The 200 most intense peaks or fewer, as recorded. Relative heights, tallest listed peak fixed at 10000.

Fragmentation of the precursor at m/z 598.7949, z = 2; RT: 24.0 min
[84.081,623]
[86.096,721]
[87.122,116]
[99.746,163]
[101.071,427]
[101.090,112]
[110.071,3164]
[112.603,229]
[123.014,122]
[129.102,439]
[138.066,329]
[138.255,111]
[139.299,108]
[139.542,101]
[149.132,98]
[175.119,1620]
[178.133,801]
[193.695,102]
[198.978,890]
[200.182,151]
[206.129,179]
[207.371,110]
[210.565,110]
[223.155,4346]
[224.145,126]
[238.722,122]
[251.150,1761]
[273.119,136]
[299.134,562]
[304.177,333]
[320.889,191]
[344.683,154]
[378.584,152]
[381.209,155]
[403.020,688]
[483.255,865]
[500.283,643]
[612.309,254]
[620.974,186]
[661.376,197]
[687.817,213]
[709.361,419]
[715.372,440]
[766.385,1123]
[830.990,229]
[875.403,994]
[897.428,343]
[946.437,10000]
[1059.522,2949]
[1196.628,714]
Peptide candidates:
#1 HIAC(cam)SQPLDR, probability 99%
PTMs: carbamidomethylation on C4
Molecular formula: C49H81N17O16S
Share of listed intensity explained: 73%
Bonds covered: 6 of 9
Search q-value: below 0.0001
Organism: Schistosoma mansoni
Observed mass: 1195.575 Da
Fragment assignments: 175.119 (y(1)) | 500.283 (y(4)) | 715.372 (y(6)) | 875.403 (y(7)) | 946.437 (y(8)) | 1059.522 (y(9)) | 251.150 (b(2)) | 273.119 (y(2)-NH3) | 483.255 (y(4)-NH3) | 304.177 (b(3)-H2O) | 223.155 (a(2)) | 86.096 (Imm-L/I) | 101.071 (Imm-Q) | 110.071 (Imm-H)

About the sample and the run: Material from Schistosoma mansoni was analysed. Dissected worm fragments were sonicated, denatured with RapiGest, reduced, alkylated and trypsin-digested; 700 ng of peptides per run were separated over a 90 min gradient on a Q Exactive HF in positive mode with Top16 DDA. Conditions of this sample: material: esophageal fragment of adult worm; time: adult, 45 days after mouse infection. Enzyme used for proteolysis: trypsin. MS used: Q Exactive HF.